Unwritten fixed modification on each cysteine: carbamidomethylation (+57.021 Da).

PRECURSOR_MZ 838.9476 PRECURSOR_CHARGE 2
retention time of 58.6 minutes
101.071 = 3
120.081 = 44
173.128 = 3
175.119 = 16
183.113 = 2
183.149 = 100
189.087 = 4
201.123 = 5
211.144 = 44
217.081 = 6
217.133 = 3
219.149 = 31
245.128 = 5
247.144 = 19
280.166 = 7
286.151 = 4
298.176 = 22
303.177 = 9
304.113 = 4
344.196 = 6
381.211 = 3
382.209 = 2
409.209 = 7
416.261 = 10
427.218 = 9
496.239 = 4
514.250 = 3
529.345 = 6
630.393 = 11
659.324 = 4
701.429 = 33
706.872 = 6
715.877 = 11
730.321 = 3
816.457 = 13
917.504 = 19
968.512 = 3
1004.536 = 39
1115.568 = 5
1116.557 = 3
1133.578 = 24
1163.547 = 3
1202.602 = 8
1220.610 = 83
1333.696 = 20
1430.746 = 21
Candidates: {"VFPLSESTDATLLQR": "99%"}
Modified residues: none | Molecular formula: C74H121N19O25 | Mass error: +1.5 ppm | Share of listed intensity explained: 96% | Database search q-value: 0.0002 | Species: Synechococcus elongatus | Precursor neutral mass: 1675.881 Da | Order not shown by the fragments: V1-F2
Explained peaks:
- y1, 175.119
- y2, 303.177
- y3, 416.261
- y4, 529.345
- y5, 630.393
- y6, 701.429
- y7, 816.457
- y8, 917.504
- y9, 1004.536
- y10, 1133.578
- y11, 1220.610
- y12, 1333.696
- y13, 1430.746
- y13^2, 715.877
- b2, 247.144
- b3, 344.196
- y2-17, 286.151
- y10-18, 1115.568
- y10-17, 1116.557
- y11-18, 1202.602
- y13-18^2, 706.872
- a2, 219.149
- int. LS-28, 173.128
- int. LS-18, 183.113
- int. PL-28, 183.149
- int. ST, 189.087
- int. LS, 201.123
- int. PL, 211.144
- int. SE, 217.081
- int. FP-28, 217.133
- int. FP, 245.128
- int. PLS-18, 280.166
- int. PLS, 298.176
- int. SES, 304.113
- int. PLSE, 427.218
- int. PLSES, 514.250
- immonium Q, 101.071
- immonium F, 120.081

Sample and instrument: Derived from Synechococcus elongatus PCC 7942 = FACHB-805. Experimental condition: strain: PCC 7942; material: isolated thylakoid membranes; genotype: wild type; medium: BG11; treatment: growth light (40 µmol photons m-2 s-1); time: 14 days. Digestion enzyme: trypsin. Tandem mass spectra were obtained on Q Exactive.